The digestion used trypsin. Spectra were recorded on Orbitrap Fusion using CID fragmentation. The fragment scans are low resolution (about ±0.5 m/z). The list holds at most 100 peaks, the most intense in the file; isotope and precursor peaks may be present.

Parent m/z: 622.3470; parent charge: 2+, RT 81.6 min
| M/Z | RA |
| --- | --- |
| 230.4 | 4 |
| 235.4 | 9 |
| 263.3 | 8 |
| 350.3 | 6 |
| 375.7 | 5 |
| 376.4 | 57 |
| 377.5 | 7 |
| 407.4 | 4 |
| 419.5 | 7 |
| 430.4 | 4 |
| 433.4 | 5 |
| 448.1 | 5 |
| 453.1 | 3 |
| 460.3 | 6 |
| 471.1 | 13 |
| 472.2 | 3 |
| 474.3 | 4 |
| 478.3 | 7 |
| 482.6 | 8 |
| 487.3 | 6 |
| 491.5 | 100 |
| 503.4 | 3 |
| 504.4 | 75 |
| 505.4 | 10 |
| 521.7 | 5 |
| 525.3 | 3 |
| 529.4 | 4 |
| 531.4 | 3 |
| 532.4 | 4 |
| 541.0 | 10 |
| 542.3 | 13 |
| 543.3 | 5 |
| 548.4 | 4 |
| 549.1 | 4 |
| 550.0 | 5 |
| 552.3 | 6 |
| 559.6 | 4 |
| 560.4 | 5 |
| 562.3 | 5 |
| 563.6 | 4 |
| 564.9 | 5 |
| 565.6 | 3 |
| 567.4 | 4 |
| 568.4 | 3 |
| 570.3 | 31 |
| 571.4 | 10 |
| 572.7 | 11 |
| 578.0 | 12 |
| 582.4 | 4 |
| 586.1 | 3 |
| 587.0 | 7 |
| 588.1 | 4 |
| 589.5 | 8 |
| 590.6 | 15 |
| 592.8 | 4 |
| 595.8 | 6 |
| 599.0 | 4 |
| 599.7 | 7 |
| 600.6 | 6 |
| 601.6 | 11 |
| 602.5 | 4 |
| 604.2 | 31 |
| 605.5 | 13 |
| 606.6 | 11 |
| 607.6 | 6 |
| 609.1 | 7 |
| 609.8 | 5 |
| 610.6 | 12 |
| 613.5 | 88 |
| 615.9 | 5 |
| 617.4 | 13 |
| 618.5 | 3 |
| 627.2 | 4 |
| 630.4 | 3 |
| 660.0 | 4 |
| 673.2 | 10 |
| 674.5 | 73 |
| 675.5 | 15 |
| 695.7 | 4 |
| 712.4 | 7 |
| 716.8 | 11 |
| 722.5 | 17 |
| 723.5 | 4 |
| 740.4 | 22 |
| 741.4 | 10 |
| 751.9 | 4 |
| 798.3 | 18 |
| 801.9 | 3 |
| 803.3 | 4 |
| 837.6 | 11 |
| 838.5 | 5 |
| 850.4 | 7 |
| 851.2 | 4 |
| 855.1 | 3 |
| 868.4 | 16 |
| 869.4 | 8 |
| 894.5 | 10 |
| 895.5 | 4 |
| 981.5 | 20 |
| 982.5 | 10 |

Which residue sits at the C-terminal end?
Lysine (K).

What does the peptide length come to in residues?
9 residues.

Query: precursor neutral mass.
From (m/z − 1.00728) × 2 we get 1242.679 Da.

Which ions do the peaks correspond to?
263.3 (b2+); 376.4 (y1+); 377.5 (y1+ isotope); 491.5 (y7++); 504.4 (y2+); 505.4 (y2+ isotope); 541.0 (y8++); 542.3 (a5+); 552.3 (b5-H2O+); 570.3 (b5+); 571.4 (b5+ isotope); 613.5 (prec-H2O++); 617.4 (y3+); 618.5 (y3+ isotope); 674.5 (y4+); 675.5 (y4+ isotope); 722.5 (b7-H2O+); 723.5 (b7-H2O+ isotope); 740.4 (b7+); 741.4 (b7+ isotope); 837.6 (y5+); 838.5 (y5+ isotope); 868.4 (b8+); 869.4 (b8+ isotope); 894.5 (y6+); 895.5 (y6+ isotope); 981.5 (y7+); 982.5 (y7+ isotope)

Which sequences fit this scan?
{"YVSGYGLQK[TMT6plex]": "99%"}